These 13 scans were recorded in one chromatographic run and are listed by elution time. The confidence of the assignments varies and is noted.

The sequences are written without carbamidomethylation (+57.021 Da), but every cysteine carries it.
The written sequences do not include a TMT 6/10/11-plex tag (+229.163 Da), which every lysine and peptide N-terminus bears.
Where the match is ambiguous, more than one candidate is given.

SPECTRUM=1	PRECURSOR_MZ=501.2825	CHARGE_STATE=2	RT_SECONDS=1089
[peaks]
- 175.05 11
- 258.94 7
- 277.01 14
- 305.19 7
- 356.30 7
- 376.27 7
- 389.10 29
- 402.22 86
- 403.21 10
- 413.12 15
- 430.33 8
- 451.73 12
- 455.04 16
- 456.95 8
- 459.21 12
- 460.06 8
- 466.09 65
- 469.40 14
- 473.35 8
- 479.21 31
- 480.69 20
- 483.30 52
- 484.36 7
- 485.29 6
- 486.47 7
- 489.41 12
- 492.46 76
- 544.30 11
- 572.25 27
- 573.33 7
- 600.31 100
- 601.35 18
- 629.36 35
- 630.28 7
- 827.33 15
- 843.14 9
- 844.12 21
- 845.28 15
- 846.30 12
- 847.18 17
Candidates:
- GDGIGPTR: 98%
Elemental formula: C39[13C]4H73N12[15N]O14
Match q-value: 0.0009
Source protein: Protein PRRC2A (PRRC2A, P48634)
Order not fixed by the main ion series: G1-D2, P6-T7
Marked peaks: y1 (175.05) | y3-NH3 (356.30) | b2 (402.22) | b2 13C (403.21) | y4-NH3 (413.12) | y4 (430.33) | b3 (459.21) | p-H2O^2+ (492.46) | a4 (544.30) | b4 (572.25) | b4 13C (573.33) | y6 (600.31) | y6 13C (601.35) | b5 (629.36) | b5 13C (630.28) | b7 (827.33)

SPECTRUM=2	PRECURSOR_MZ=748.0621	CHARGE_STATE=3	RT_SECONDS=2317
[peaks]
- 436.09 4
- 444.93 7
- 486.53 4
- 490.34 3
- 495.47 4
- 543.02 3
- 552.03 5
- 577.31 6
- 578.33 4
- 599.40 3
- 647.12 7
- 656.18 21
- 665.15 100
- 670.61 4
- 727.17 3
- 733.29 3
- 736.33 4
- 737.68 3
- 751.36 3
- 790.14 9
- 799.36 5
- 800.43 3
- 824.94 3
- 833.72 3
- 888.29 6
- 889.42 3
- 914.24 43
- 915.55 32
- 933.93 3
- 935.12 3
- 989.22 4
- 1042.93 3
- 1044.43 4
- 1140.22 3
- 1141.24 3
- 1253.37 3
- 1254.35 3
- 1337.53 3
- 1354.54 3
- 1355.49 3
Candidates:
- QQIAEDPELTHSSSNK: 99%
Elemental formula: C89[13C]8H158N24[15N]2O34
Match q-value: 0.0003
Source protein: Ras-related protein Rab-23 (RAB23, Q9ULC3)
Order not fixed by the main ion series: Q1-I3, A4-E5, P7-E8, L9-T10, N15-K16
Marked peaks: y2 (490.34) | y8^2+ (552.03) | y3 (577.31) | b3 (599.40) | y10-H2O^2+ or y10-NH3^2+ (656.18) | y10^2+ (665.15) | y5-H2O (733.29) | y5 (751.36) | b12^2+ (790.14) | b5 (799.36) | b5 13C (800.43) | y6 (888.29) | y6 13C (889.42) | b6 (914.24) | b10 (1354.54)

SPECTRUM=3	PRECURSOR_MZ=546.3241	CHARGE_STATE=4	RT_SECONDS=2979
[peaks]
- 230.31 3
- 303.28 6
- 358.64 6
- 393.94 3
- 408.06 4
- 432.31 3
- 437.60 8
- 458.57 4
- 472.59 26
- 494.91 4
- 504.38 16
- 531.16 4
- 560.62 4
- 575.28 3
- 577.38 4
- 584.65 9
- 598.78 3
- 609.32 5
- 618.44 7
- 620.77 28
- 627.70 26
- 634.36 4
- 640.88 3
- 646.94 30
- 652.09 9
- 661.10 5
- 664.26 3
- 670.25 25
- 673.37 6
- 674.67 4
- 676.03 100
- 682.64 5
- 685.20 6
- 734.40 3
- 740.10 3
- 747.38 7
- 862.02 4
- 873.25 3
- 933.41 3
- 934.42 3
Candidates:
- QKVEPLRAELQEGAR: 99%
Elemental formula: C89[13C]8H166N26[15N]2O28
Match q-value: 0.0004
Source protein: Apolipoprotein A-I (APOA1, P02647)
Order not fixed by the main ion series: Q1-V3, P5-E9, G13-A14
Marked peaks: y3 (303.28) | y4 (432.31) | y8^2+ or b7^3+ (437.60) | b4^2+ (472.59) | b9^3+ (504.38) | y5 (560.62) | b11^3+ (584.65) | y11^2+ (620.77) | b12^3+ (627.70) | b14^3+ (670.25) | y12-H2O^2+ (676.03) | y12^2+ (685.20)

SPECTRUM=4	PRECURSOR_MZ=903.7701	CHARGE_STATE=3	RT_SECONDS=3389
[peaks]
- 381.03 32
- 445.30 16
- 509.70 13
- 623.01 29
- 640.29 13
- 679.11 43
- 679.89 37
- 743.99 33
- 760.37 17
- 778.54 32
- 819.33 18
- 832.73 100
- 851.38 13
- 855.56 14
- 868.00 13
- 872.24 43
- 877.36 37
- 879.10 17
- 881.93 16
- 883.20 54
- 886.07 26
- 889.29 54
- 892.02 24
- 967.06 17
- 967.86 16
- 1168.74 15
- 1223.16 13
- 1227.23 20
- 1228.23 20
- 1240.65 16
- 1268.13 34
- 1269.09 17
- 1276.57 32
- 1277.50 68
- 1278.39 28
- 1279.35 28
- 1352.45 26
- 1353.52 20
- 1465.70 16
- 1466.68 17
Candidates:
- GSGFTVTGGTEELPEEEGGGGSGGRR: 90%
Elemental formula: C108[13C]4H178N33[15N]O44
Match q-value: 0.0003
Source protein: Mediator of RNA polymerase II transcription subunit 12 (MED12, Q93074)
Order not fixed by the main ion series: G1-S2, G3-V6, T7-E11, P14-E15, E17-R25
Marked peaks: y4 or y10^2+ (445.30) | y11^2+ (509.70) | y13^2+ (623.01) | y14^2+ or b5 (679.11) | y15^2+ (743.99) | b6 (778.54) | a7 (851.38) | y10-NH3 (872.24) | y10 (889.29) | y24^2+ (1168.74) | b25^2+ (1268.13) | b12 (1352.45) | b12 13C (1353.52) | b13 (1465.70) | b13 13C (1466.68)

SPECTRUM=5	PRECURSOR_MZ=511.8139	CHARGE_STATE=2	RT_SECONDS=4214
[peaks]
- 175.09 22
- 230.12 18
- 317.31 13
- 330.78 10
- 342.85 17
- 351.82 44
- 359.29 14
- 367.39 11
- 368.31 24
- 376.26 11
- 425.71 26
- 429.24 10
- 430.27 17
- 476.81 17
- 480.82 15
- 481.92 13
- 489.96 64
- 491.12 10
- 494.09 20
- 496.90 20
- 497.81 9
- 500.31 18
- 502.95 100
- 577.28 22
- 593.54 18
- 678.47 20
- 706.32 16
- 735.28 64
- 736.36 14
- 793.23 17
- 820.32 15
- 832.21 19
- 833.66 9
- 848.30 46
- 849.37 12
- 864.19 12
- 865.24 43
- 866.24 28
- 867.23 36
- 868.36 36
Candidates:
- SLFTGLR: 98%
Elemental formula: C44[13C]4H80N11[15N]O12
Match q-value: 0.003
Order not fixed by the main ion series: none
Marked peaks: y1 (175.09) | b1 (317.31) | y4-NH3 (429.24) | b2 (430.27) | p-H2O^2+ (502.95) | b3 (577.28) | y5 (593.54) | b4 (678.47) | y6 (706.32) | b5 (735.28) | b5 13C (736.36) | b6 (848.30) | b6 13C (849.37)

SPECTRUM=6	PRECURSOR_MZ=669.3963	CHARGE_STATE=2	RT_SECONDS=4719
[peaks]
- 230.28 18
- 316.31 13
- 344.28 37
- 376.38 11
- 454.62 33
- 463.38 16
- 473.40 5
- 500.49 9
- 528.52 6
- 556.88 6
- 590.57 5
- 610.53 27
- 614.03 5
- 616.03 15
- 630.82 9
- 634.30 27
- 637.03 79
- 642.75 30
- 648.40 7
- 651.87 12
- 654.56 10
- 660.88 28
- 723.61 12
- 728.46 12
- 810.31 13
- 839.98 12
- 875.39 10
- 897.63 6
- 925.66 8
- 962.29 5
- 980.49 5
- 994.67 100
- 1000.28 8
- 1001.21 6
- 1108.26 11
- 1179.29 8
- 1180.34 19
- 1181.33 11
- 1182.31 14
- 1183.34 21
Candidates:
- NPSSLFSK: 99%
Elemental formula: C55[13C]8H102N12[15N]2O17
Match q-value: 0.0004
Source protein: ATP-dependent RNA helicase DDX24 (DDX24, Q9GZR7)
Order not fixed by the main ion series: none
Marked peaks: a1 (316.31) | b1 (344.28) | y1 (376.38) | y2 (463.38) | a3 (500.49) | b3 (528.52) | y3 (610.53) | y4 (723.61) | b5 (728.46) | y6 (897.63) | y7 (994.67)

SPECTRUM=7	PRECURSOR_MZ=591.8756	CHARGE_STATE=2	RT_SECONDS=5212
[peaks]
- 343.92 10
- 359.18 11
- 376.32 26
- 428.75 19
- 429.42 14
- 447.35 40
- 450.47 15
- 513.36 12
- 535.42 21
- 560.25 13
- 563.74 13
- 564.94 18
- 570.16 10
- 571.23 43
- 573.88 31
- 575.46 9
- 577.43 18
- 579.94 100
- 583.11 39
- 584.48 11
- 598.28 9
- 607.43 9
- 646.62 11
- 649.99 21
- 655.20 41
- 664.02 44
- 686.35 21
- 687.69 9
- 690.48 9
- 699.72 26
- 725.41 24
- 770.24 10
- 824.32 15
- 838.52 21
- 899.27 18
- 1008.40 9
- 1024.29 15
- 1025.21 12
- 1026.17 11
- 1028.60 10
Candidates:
- EGPVLILGR: 98%
Elemental formula: C51[13C]4H96N13[15N]O14
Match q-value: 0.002
Source protein: Peptidyl-glycine alpha-amidating monooxygenase (PAM, P19021)
Order not fixed by the main ion series: G2-P3, L7-R9
Marked peaks: b1 (359.18) | b3 (513.36) | y5 (571.23) | p-H2O^2+ (583.11) | b5 (725.41) | y8 (824.32) | b6 (838.52)

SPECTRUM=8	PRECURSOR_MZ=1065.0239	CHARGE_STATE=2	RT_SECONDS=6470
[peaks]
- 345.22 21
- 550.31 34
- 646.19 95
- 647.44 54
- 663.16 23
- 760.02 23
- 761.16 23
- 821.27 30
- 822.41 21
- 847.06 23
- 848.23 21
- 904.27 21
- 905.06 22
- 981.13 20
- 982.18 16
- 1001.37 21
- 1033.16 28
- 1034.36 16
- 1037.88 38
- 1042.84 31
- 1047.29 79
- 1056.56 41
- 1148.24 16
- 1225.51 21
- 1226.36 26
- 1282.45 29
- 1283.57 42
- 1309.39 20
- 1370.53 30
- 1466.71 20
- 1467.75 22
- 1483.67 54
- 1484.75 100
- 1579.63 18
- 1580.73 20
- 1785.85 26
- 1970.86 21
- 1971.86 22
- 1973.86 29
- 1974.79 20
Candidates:
- DWDNSGPFCGTISSK: 99%
Elemental formula: C87[13C]8H143N21[15N]2O30S
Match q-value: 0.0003
Source protein: Protein PALS2 (PALS2, Q9NZW5)
Order not fixed by the main ion series: W2-D3, G10-T11, S13-K15
Marked peaks: b1 (345.22) | y3 (550.31) | b3 (646.19) | y4 (663.16) | b4 (760.02) | y6 (821.27) | b5 (847.06) | b6 (904.27) | y7 (981.13) | b7 (1001.37) | b8 (1148.24) | y9 (1225.51) | y10 (1282.45) | b11 or y12-NH3 (1466.71) | y12 (1483.67) | b12 (1579.63)

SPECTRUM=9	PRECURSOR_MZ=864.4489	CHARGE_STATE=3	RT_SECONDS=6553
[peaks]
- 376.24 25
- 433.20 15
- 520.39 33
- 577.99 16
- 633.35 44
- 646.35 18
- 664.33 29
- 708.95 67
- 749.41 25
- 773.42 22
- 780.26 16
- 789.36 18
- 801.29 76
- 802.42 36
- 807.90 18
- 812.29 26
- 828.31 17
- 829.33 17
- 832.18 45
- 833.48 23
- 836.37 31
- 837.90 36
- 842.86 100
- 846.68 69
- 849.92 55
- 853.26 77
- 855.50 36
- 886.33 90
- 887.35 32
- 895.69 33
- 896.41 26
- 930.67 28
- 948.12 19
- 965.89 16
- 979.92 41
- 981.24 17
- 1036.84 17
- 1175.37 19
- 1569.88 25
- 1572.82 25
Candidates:
- SAYLHPQQFDCEPGVLGSK: 99%
Elemental formula: C110[13C]8H181N27[15N]2O34S
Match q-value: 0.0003
Source protein: Tripartite motif-containing protein 26 (TRIM26, Q12899)
Order not fixed by the main ion series: S1-L4, P6-Q8, F9-D10, C11-E12, G17-S18
Marked peaks: y1 (376.24) | y3 (520.39) | b8^2+ (577.99) | y4 (633.35) | b4 (664.33) | b10^2+ (708.95) | a5 (773.42) | b11-NH3^2+ or b11-H2O^2+ (780.26) | y6 (789.36) | b5 (801.29) | b5 13C (802.42) | b12^2+ (853.26) | y7 (886.33) | y7 13C (887.35) | y14^2+ (895.69) | b14^2+ (930.67) | b15^2+ (979.92) | b16^2+ (1036.84) | y9 (1175.37)

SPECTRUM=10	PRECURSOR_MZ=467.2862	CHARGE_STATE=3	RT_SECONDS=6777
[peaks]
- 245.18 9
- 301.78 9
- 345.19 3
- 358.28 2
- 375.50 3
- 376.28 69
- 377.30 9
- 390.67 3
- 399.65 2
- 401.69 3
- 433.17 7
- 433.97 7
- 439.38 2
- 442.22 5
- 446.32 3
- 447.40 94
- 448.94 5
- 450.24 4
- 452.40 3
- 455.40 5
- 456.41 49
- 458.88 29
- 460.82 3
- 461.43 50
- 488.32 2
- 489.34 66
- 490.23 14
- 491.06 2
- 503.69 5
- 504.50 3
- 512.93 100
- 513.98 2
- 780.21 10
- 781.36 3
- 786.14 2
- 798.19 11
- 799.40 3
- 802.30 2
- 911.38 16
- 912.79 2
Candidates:
- FNYGSIIK: 90%
Elemental formula: C61[13C]8H108N12[15N]2O16
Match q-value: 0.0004
Source protein: Carboxypeptidase A1 (CPA1, P15085)
Order not fixed by the main ion series: F1-N2, Y3-G4
Marked peaks: y2^2+ (245.18) | y3^2+ (301.78) | y4^2+ (345.19) | y1 (376.28) | b5-H2O^2+ (390.67) | b5^2+ (399.65) | y6-H2O^2+ (446.32) | b6-H2O^2+ (447.40) | y6^2+ (455.40) | b6^2+ (456.41) | p-H2O^3+ (461.43) | y2 (489.34) | y2 13C (490.23) | b7^2+ (512.93) | b5 (798.19) | b6 (911.38)

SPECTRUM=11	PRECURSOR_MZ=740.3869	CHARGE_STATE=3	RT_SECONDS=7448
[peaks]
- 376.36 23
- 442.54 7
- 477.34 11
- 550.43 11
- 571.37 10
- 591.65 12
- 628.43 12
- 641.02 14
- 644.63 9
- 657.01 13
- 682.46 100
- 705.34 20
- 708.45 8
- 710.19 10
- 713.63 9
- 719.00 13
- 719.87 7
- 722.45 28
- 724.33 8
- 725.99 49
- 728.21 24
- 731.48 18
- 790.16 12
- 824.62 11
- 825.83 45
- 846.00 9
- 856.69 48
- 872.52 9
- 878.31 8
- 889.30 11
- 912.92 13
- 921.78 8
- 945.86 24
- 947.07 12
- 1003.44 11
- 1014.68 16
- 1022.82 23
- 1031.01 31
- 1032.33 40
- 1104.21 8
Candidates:
- VIEGLDTGLQGMCVGERR: 90%
Elemental formula: C89[13C]4H160N27[15N]O30S2
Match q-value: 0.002
Source protein: Peptidyl-prolyl cis-trans isomerase FKBP10 (FKBP10, Q96AY3)
Order not fixed by the main ion series: G4-D6, T7-G8, L9-G11, C13-R18
Marked peaks: b2 (442.54) | y15^3+ (550.43) | b3 (571.37) | b4 or b10^2+ (628.43) | b11^2+ (657.01) | y12^2+ (682.46) | b12-H2O^2+ or a5 (713.63) | b12^2+ (722.45) | b6 (856.69) | y17^2+ (945.86) | b8 (1014.68)

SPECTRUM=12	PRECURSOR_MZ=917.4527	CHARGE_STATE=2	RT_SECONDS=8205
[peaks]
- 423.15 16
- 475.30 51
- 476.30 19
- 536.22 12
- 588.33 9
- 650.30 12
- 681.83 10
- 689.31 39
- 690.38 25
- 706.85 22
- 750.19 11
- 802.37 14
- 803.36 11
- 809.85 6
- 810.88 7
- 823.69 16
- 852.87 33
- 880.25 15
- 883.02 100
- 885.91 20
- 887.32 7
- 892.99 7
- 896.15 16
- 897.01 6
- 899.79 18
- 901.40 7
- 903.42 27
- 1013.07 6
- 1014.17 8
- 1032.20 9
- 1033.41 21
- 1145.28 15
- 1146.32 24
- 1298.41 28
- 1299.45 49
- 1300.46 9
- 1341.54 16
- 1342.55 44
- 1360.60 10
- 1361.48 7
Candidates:
- ELDAYNPNTPEWR: 75%
Marked peaks: y11^2+ (681.83) | y6 (802.37) | b8 (1146.32)

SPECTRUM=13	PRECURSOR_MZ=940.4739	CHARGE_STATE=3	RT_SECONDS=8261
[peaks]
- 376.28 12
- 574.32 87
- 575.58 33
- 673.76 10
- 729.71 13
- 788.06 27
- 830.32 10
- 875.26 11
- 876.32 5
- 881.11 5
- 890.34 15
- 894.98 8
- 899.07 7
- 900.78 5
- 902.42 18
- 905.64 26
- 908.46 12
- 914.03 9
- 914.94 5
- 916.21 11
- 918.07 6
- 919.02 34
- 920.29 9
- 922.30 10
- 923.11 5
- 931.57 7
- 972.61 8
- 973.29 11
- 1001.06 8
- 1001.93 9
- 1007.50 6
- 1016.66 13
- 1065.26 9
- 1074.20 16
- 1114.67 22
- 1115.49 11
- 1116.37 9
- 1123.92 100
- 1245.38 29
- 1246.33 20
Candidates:
- LESGLTNGDEPMDQDLSDVPTK: 90%
Elemental formula: C113[13C]8H197N27[15N]2O45S
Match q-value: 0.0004
Source protein: Cleavage and polyadenylation specificity factor subunit 2 (CPSF2, Q9P2I0)
Order not fixed by the main ion series: L1-T6, N7-E10, P11-M12, D13-D15, P20-T21
Marked peaks: y1 (376.28) | y3 (574.32) | y10^2+ (673.76) | y12^2+ (788.06) | b6 (830.32) | y6 (875.26) | y6 13C (876.32) | y14-H2O^2+ (900.78) | b15^2+ (916.21) | b17-H2O^2+ (1007.50) | b17^2+ (1016.66) | b18^2+ (1074.20) | b19-H2O^2+ (1114.67) | b19^2+ (1123.92) | b10 (1245.38) | b10 13C (1246.33)

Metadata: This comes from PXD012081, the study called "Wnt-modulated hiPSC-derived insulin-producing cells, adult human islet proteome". organism=Homo sapiens. Sample conditions: run type: fraction series; material: hiPSC-derived pancreatic endocrine cells and adult pancreatic islets (mixed in TMT pool); extract: basic pH reversed-phase peptide fraction. The proteins underwent trypsin digestion. Instrument: Orbitrap Fusion; fragmentation: CID. Expect fragment mass errors of up to 0.5 m/z.